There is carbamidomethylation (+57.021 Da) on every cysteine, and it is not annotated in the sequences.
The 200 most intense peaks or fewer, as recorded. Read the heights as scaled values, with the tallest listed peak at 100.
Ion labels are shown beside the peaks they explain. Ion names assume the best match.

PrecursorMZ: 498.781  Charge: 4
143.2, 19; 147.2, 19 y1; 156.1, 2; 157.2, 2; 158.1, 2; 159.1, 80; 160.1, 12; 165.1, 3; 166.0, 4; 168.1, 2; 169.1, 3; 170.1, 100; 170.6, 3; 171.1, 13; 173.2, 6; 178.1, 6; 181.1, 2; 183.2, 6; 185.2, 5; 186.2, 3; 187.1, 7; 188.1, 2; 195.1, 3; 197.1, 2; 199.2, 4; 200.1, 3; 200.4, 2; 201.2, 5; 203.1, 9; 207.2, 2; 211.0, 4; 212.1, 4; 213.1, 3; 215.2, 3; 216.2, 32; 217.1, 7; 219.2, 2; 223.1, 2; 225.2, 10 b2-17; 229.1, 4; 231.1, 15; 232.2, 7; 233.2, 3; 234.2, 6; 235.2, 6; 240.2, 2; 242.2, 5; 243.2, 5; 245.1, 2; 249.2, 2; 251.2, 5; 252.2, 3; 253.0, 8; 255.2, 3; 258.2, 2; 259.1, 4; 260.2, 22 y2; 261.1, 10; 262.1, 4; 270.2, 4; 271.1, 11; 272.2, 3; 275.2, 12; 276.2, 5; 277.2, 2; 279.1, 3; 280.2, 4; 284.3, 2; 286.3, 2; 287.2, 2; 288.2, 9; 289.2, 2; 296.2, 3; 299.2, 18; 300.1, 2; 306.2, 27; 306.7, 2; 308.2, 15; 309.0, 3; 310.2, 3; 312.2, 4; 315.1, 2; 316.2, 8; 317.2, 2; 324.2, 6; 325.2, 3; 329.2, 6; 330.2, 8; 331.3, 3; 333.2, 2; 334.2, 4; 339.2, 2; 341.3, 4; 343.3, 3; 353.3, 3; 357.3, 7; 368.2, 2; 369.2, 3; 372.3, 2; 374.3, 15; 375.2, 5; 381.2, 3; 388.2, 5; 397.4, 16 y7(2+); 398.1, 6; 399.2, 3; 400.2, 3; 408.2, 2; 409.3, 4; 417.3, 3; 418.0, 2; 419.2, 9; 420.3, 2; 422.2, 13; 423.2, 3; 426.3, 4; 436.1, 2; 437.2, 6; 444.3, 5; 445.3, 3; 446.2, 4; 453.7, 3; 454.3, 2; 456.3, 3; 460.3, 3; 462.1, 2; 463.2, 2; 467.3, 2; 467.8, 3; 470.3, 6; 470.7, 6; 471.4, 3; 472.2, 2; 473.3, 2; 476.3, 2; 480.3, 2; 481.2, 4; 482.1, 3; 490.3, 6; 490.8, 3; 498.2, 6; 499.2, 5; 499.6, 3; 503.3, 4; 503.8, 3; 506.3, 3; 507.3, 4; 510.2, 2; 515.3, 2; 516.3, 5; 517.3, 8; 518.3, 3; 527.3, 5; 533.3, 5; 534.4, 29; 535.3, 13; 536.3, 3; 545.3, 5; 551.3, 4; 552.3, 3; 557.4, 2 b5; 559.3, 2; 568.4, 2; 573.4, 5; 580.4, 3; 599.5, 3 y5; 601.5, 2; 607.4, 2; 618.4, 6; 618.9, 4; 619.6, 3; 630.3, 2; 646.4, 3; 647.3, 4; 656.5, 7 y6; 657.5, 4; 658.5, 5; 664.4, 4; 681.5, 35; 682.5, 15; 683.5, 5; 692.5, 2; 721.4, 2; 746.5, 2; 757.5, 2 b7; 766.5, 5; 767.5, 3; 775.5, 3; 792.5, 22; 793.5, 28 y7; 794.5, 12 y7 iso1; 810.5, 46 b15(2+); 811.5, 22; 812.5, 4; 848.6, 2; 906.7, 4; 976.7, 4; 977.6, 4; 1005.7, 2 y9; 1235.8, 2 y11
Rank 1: IKEGETVTEVIHGEPIIK
How sure: very strong
Modifications: none; Elemental formula: C89H150N22O29; Intensity explained: 13%; Bonds covered: 9 of 17; Measured neutral mass: 1991.095 Da; Termini: one end was not made by the enzyme

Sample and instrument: Digested with trypsin. The technique used to fragment the peptides was HCD. Fragment masses are of low resolution, good to about 0.5 m/z.